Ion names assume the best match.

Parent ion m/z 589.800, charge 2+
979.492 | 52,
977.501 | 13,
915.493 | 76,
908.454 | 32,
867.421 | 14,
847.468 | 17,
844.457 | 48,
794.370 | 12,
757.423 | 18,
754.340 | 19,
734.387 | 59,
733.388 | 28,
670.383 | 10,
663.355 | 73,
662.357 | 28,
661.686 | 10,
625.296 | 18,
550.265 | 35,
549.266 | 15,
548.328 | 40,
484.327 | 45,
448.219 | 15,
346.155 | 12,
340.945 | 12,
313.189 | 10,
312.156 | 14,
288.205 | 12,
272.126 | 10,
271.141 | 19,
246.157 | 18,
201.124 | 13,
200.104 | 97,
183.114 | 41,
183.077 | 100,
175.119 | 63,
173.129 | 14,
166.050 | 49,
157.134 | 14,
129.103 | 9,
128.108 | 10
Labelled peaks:
175.12	y1
288.21	y2
548.33	y4
663.36	y5
734.39	y6
908.45	y8
979.49	y9
200.10	b2
271.14	b3
484.33	y4-CH4SO
757.42	y7-CH4SO
844.46	y8-CH4SO
915.49	y9-CH4SO
183.08	b2-NH3
Sequence: AQASSADLM[+15.9949]IR - 0.90
Mods: oxidation on M9; Explained intensity: 61%; Bonds covered: 7 of 10; Protein: Contactin-5 (CNTN5, O94779)

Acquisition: The origin of the sample is Homo sapiens. The proteins underwent trypsin digestion. Peptide fragmentation: HCD.